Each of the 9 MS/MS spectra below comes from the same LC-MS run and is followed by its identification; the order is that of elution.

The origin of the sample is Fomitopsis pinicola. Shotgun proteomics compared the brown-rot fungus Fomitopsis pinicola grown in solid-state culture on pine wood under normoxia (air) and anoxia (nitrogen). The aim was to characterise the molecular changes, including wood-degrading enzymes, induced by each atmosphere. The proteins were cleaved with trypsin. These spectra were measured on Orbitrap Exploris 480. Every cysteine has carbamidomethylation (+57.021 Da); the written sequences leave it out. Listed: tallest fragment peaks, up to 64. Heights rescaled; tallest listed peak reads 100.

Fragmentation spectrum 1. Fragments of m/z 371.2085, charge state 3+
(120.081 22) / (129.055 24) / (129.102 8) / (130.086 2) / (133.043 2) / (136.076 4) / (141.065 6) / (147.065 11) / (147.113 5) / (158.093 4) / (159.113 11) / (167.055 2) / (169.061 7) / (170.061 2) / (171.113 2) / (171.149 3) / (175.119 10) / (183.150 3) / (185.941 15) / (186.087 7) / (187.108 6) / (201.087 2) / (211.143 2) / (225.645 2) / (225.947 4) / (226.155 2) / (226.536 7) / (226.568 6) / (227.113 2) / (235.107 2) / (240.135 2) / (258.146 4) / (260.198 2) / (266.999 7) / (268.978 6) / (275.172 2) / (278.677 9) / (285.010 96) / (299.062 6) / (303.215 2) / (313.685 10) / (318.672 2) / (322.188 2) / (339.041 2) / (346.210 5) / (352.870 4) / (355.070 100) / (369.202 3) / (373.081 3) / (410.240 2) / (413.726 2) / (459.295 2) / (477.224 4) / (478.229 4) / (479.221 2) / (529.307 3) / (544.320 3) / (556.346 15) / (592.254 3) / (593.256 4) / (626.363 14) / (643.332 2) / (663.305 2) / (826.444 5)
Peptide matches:
* VSVAEPPKER, probability 90%
Fragment ions:
y5 626.363
a2 159.113
y1 175.119
y5++ 313.685
b2 187.108
y7 826.444
y1-NH3 158.093
y4 529.307
y6-H2O++ 369.202
y7++ 413.726

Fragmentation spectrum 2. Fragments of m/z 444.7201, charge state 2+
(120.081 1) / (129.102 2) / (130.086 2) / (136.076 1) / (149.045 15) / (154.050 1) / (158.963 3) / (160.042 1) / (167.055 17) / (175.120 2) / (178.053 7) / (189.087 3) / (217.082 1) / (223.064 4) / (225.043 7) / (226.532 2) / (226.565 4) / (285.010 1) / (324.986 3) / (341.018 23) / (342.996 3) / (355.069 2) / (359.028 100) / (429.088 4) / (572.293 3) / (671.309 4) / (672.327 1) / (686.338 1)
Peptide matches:
* TTNPWNR, probability 90%
Fragment ions:
y4 572.293
y1 175.120
y5 686.338

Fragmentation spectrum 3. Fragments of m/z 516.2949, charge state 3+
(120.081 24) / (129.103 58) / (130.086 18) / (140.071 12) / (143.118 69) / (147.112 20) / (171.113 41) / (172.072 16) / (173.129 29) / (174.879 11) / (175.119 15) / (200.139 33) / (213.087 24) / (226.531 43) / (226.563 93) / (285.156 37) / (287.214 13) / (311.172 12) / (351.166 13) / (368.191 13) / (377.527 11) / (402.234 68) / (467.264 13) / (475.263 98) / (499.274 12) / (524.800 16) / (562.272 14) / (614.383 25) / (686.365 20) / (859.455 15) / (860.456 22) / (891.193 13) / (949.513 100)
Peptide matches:
* LGNLTVPQQHALQK, probability 90%
Fragment ions:
y8 949.513
y8++ 475.263
a2 143.118
y1-H2O 129.103
b2 171.113
b3 285.156
y1 147.112
y1-NH3 130.086
y9++ 524.800
internal PQQHA 562.272

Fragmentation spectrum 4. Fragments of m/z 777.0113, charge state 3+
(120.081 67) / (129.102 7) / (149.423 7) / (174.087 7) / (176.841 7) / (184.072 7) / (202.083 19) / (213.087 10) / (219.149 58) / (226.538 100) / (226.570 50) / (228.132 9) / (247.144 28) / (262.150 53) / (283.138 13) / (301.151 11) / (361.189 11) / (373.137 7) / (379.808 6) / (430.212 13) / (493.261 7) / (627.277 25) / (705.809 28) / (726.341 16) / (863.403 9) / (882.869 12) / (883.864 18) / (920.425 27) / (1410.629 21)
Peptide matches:
* FVNSVQEDPDMFGHVSYDSR, probability 90%
Fragment ions:
imm F 120.081
a2 219.149
y2 262.150
y12++ 705.809
b2 247.144
y8 920.425
y5 627.277
y12 1410.629
internal NS 202.083
y6 726.341
b4-H2O 430.212
internal VNS-H2O 283.138
y15-H2O++ 882.869
b3 361.189
internal VNS 301.151
internal DP 213.087
y7 863.403
internal NS-CO 174.087
internal NS-H2O 184.072
internal QED 373.137

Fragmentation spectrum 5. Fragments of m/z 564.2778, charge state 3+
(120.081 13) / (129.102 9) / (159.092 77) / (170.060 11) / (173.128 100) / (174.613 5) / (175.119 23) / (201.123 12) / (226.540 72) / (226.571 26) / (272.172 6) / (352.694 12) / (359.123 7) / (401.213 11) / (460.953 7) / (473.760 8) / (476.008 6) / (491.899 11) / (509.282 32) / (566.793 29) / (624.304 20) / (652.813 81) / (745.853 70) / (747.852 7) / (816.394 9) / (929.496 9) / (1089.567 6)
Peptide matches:
* SLWGDDALEFRPER, probability 99%
Fragment ions:
a2 173.128
y11++ 652.813
imm W 159.092
y12++ 745.853
y8++ 509.282
y9++ 566.793
y1 175.119
y10++ 624.304
imm F 120.081
y5++ 352.694
b2 201.123
y3 401.213
y6-NH3 816.394
y7++ 473.760

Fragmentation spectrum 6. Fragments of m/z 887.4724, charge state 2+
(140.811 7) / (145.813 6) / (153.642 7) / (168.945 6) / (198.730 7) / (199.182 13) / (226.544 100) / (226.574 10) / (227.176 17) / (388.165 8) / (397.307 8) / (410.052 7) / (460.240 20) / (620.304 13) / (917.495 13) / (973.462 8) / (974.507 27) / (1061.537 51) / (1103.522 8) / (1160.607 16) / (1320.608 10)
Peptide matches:
* LLLNCVSGPQTTAMLR, probability 90%
Fragment ions:
y10 1061.537
y9 974.507
b2 227.176
y11 1160.607
a2 199.182
internal LNC 388.165

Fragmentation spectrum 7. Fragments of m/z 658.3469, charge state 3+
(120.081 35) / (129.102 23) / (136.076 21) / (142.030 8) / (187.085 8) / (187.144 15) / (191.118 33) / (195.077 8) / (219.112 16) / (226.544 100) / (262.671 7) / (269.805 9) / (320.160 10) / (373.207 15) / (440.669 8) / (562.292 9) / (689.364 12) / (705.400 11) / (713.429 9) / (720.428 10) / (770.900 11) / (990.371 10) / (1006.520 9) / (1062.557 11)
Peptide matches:
* AFTLYTTLDELKGFPEK, probability 90%
Fragment ions:
imm F 120.081
a2 191.118
y1-H2O 129.102
imm Y 136.076
b2 219.112
y3 373.207
y12++ 689.364
y13++ 770.900
y9 1062.557
y6 705.400
b3 320.160

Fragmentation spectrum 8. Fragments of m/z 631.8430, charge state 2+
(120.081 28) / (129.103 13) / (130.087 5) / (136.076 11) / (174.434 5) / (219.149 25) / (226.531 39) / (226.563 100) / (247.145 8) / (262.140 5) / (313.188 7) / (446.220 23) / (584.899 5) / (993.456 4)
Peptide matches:
* FVLSLAWPSKD, probability 90%
Fragment ions:
imm F 120.081
a2 219.149
y4 446.220
b2 247.145
internal PSK 313.188
y2 262.140

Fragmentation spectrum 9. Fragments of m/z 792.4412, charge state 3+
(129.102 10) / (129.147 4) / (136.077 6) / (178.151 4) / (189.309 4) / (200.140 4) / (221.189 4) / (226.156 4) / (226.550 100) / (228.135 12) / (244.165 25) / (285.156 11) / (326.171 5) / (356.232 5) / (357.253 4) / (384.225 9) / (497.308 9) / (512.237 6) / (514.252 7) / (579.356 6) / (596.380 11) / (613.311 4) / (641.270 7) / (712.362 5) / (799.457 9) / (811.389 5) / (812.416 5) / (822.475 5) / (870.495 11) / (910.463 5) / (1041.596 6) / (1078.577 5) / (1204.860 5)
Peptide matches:
* NLGVLVPEVADEVAVAIDDVIPK, probability 90%
Fragment ions:
y2 244.165
b2 228.135
y8 870.495
b3 285.156
b6 596.380
y1-H2O 129.102
b5 497.308
b4 384.225
y7 799.457
internal PEVAD 512.237
b6-NH3 579.356
internal VPE 326.171
b8 822.475
a4 356.232
a2 200.140
y3 357.253
y2-H2O 226.156